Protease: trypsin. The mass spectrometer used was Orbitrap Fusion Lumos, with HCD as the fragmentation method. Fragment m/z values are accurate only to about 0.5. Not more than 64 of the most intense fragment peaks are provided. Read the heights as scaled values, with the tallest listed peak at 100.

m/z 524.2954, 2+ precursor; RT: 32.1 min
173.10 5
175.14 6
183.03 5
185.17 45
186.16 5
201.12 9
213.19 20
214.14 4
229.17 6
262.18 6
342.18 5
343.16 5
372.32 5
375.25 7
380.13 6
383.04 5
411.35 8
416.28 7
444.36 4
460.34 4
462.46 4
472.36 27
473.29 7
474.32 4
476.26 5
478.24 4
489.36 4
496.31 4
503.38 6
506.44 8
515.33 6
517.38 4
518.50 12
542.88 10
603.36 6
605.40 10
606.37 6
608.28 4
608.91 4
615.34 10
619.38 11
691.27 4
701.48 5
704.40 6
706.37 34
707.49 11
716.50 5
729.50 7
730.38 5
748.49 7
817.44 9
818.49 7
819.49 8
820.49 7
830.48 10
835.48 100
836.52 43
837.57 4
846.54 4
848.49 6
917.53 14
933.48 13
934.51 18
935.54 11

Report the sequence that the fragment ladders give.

Neutral mass 1046.576 Da (precursor m/z 524.2954, 2+).

y-ion ladder, read starting at the C-terminus, from H2O plus a proton (19.018):
y1 175.14: +156.12 = R
y2 262.18: +87.04 = S
y3 375.25: +113.07 = L/I
y4 472.36: +97.11 = P
y5 619.38: +147.02 = F
y6 706.37: +86.99 = S
y7 835.48: +129.11 = E
y8 934.51: +99.03 = V
Final y -> MH+: 113.07 = L/I

b ladder from the N-terminus, baseline proton = 1.007:
b2 213.19: +212.18 = maybe D + P, or L/I + V; order not shown
b3 342.18: +128.99 = E

The peptide in the match is IVESFPISR, at 1046.576 Da by calculation. The mass differences alone cannot distinguish L from I.

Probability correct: 0.99
Annotation: 175.14 y1, 185.17 a2, 213.19 b2, 262.18 y2, 342.18 b3, 375.25 y3, 411.35 b4-H2O, 472.36 y4, 473.29 y4 13C, 515.33 precursor-H2O^2, 619.38 y5, 706.37 y6, 707.49 y6 13C, 817.44 y7-H2O, 835.48 y7, 836.52 y7 13C, 917.53 y8-NH3, 934.51 y8, 935.54 y8 13C